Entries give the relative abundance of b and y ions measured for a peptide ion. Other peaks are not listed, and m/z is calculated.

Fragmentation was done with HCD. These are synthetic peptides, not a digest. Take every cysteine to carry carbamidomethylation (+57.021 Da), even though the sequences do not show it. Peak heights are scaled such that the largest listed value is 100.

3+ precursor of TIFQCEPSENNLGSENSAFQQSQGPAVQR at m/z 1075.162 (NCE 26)
175.119:18.6 (y1)
215.139:19.2 (b2)
303.178:69.0 (y2)
362.207:10.3 (b3)
402.246:25.4 (y3)
490.266:8.8 (b4)
549.786:2.5 (y10^2+)
570.336:44.5 (y5)
623.320:3.2 (y11^2+)
627.357:100.0 (y6)
650.297:9.0 (b5)
755.416:28.8 (y7)
779.339:24.0 (b6)
842.448:61.9 (y8)
895.924:3.8 (y17^2+)
952.466:3.9 (y18^2+)
970.506:40.6 (y9)
1066.509:7.0 (y20^2+)
1092.467:7.7 (b9)
1098.565:37.9 (y10)
1206.510:6.6 (b10)
1223.073:14.0 (y23^2+)
1245.633:30.0 (y11)
1316.671:12.6 (y12)
1320.552:8.1 (b11)
1403.703:7.4 (y13)
1433.637:11.4 (b12)
1490.658:2.7 (b13)
1517.745:4.0 (y14)

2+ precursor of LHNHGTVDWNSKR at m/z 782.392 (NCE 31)
175.119:37.6 (y1)
251.150:93.4 (b2)
303.214:4.3 (y2)
365.193:45.7 (b3)
390.246:5.1 (y3)
502.252:16.6 (b4)
503.259:3.3 (y8^2+)
504.289:7.4 (y4)
559.274:6.7 (b5)
600.299:24.2 (y10^2+)
631.289:10.5 (b11^2+)
657.321:100.0 (y11^2+)
660.321:4.2 (b6)
690.368:72.4 (y5)
725.850:62.4 (y12^2+)
759.390:5.5 (b7)
805.395:20.7 (y6)
874.417:23.7 (b8)
904.464:15.5 (y7)
1005.511:26.0 (y8)
1060.496:2.9 (b9)
1062.533:93.5 (y9)
1174.539:2.9 (b10)
1199.592:79.0 (y10)
1261.571:2.4 (b11)
1313.635:58.5 (y11)
1389.666:11.8 (b12)

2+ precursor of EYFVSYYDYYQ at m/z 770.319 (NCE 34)
147.076:100.0 (y1)
293.113:53.3 (b2)
310.140:49.0 (y2)
440.182:21.6 (b3)
539.250:4.5 (b4)
789.345:3.7 (b6)

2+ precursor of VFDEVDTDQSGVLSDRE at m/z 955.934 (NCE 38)
148.060:4.8 (y1)
247.144:45.2 (b2)
304.162:100.0 (y2)
362.171:93.8 (b3)
419.188:16.4 (y3)
491.214:41.5 (b4)
506.221:59.8 (y4)
590.282:3.5 (b5)
619.305:57.7 (y5)
705.309:1.9 (b6)
718.373:10.8 (y6)
775.394:42.7 (y7)
862.427:52.2 (y8)
990.485:93.2 (y9)
1105.512:34.2 (y10)
1206.560:61.0 (y11)
1321.587:79.7 (y12)
1420.655:23.9 (y13)
1549.698:8.4 (y14)
1664.725:13.4 (y15)

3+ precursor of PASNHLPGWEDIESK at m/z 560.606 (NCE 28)
147.113:5.2 (y1)
169.097:7.1 (b2)
234.145:14.3 (y2)
254.119:32.2 (b5^2+)
310.661:41.2 (b6^2+)
363.187:2.4 (y3)
370.172:3.3 (b4)
387.698:3.5 (b8^2+)
476.271:6.1 (y4)
480.738:3.9 (b9^2+)
507.231:46.9 (b5)
530.751:100.0 (y9^2+)
545.259:3.6 (b10^2+)
587.293:64.3 (y10^2+)
591.298:7.0 (y5)
602.773:7.7 (b11^2+)
620.315:34.9 (b6)
655.822:2.1 (y11^2+)
717.368:2.2 (b7)
720.341:11.3 (y6)
723.836:2.5 (b13^2+)
756.360:5.0 (y13^2+)
791.878:12.2 (y14^2+)
906.420:5.8 (y7)
963.442:8.0 (y8)
1060.495:44.4 (y9)

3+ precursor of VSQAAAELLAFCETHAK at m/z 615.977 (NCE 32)
147.113:9.2 (y1)
187.108:20.9 (b2)
218.150:8.0 (y2)
315.166:10.5 (b3)
355.209:17.9 (y3)
373.169:4.6 (y6^2+)
386.203:7.0 (b4)
446.703:14.2 (y7^2+)
456.257:29.8 (y4)
457.241:7.1 (b5)
482.221:8.3 (y8^2+)
528.278:3.1 (b6)
538.763:5.7 (y9^2+)
585.299:17.8 (y5)
595.305:7.5 (y10^2+)
657.320:8.4 (b7)
659.827:7.0 (y11^2+)
695.345:7.8 (y12^2+)
730.864:7.9 (y13^2+)
745.330:51.3 (y6)
766.382:12.9 (y14^2+)
770.404:7.8 (b8)
814.891:2.7 (b15^2+)
830.412:3.3 (y15^2+)
873.928:3.4 (y16^2+)
883.488:1.7 (b9)
892.398:72.2 (y7)
963.435:100.0 (y8)
1076.519:49.1 (y9)
1189.603:20.5 (y10)
1318.646:10.2 (y11)
1389.683:9.2 (y12)
1390.667:4.8 (b13)
1460.720:4.8 (y13)
1531.757:1.4 (y14)

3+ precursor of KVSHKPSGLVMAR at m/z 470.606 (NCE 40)
175.119:100.0 (y1)
228.171:3.6 (b2)
246.156:87.1 (y2)
377.197:14.1 (y3)
415.731:2.6 (y8^2+)
452.262:9.8 (b4)
476.265:13.8 (y4)
589.349:4.2 (y5)
646.370:12.6 (y6)
733.403:23.7 (y7)
830.455:53.6 (y8)
958.550:6.3 (y9)

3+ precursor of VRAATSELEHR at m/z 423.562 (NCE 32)
156.593:12.8 (y2^2+)
175.119:47.1 (y1)
199.629:1.8 (b4^2+)
221.114:3.1 (y3^2+)
250.153:1.7 (b5^2+)
256.177:6.3 (b2)
277.656:18.9 (y4^2+)
312.178:100.0 (y2)
327.214:9.2 (b3)
342.177:1.6 (y5^2+)
358.190:2.2 (b7^2+)
385.693:6.3 (y6^2+)
398.251:30.5 (b4)
441.220:96.4 (y3)
471.736:1.4 (y8^2+)
499.299:35.2 (b5)
547.783:1.3 (b10^2+)
554.305:83.7 (y4)
585.305:2.3 (y10^2+)
586.331:46.3 (b6)
683.347:23.7 (y5)
715.373:91.0 (b7)
770.379:15.6 (y6)
828.457:7.3 (b8)
871.427:1.6 (y7)
957.500:5.0 (b9)

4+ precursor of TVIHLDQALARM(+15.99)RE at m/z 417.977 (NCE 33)
148.060:2.6 (y1)
201.123:13.5 (b2)
226.137:0.5 (b4^2+)
304.162:2.5 (y2)
339.671:2.2 (y5^2+)
396.213:4.2 (y6^2+)
404.222:0.6 (b7^2+)
431.732:8.5 (y7^2+)
451.197:1.3 (y3)
451.266:1.8 (b4)
452.566:100.0 (y11^3+)
490.261:11.5 (y12^3+)
495.761:25.3 (y8^2+)
523.284:3.0 (y13^3+)
553.275:30.2 (y9^2+)
609.817:72.1 (y10^2+)
678.335:27.1 (y5)
678.346:27.1 (y11^2+)
734.888:1.5 (y12^2+)

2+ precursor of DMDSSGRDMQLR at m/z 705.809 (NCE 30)
175.119:20.2 (y1)
247.075:9.5 (b2)
288.203:3.0 (y2)
362.102:5.7 (b3)
409.719:0.8 (y6^2+)
416.262:2.8 (y3)
438.229:1.0 (y7^2+)
481.745:3.0 (y8^2+)
525.261:98.9 (y9^2+)
547.302:25.6 (y4)
582.775:6.5 (y10^2+)
648.295:100.0 (y11^2+)
662.329:6.4 (y5)
749.288:3.9 (b7)
864.315:19.3 (b8)
995.356:1.7 (b9)
1123.414:8.1 (b10)
1236.498:8.2 (b11)

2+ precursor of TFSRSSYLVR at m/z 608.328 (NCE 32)
175.119:100.0 (y1)
249.123:21.5 (b2)
274.187:6.7 (y2)
336.155:2.9 (b3)
387.271:5.2 (y3)
415.196:2.0 (b7^2+)
440.754:3.6 (y7^2+)
471.738:6.1 (b8^2+)
484.270:10.9 (y8^2+)
492.257:10.6 (b4)
521.272:2.2 (b9^2+)
550.335:5.8 (y4)
557.804:6.6 (y9^2+)
579.289:4.0 (b5)
637.367:13.8 (y5)
666.321:5.5 (b6)
724.399:41.4 (y6)
829.384:28.8 (b7)
942.468:48.4 (b8)
1041.536:37.3 (b9)